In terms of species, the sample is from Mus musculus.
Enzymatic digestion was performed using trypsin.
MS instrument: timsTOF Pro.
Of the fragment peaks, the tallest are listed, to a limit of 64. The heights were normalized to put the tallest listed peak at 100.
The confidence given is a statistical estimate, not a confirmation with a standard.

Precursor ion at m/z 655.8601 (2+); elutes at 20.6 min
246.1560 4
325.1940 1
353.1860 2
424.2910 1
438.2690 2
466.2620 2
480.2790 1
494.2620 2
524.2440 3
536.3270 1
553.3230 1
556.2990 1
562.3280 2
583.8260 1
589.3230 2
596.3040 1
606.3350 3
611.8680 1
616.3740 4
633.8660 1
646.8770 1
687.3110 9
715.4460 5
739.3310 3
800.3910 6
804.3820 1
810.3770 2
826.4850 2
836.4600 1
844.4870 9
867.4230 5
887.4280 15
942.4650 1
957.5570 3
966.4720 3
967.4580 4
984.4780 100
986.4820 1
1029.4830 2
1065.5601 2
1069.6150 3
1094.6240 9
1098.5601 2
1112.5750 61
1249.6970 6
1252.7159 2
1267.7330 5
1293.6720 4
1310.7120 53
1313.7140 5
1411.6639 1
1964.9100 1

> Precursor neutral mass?
Neutral mass: 1309.706 Da; formula: (m/z − 1.00728) × 2.

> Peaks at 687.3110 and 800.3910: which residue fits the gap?
Subtraction gives 113.0800, which matches the residue mass of leucine or isoleucine (L/I) (113.0841).

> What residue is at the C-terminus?
R, arginine.

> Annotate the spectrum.
246.1560  y2
424.2910  b4
524.2440  y4
687.3110  y5
739.3310  PSLYYD internal
800.3910  y6
887.4280  y7
966.4720  y8-H2O
967.4580  y8-NH3
984.4780  y8
1065.5601  b9
1112.5750  y9
1310.7120  precursor

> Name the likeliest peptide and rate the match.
{"VVKPSLYYDAR": "99%"}

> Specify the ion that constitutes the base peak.
m/z 984.4780 = y8; the last 8 residues (PSLYYDAR), charge 1+.

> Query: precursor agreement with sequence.
The calculated m/z equals 655.8588; accordingly, the error equals +2.0 ppm.

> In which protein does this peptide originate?
NADH dehydrogenase [ubiquinone] 1 beta subcomplex subunit 5, mitochondrial (Ndufb5, Q9CQH3), residues 56 to 66.

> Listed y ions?
y2, y4, y5, y6, y7, y8 and y9.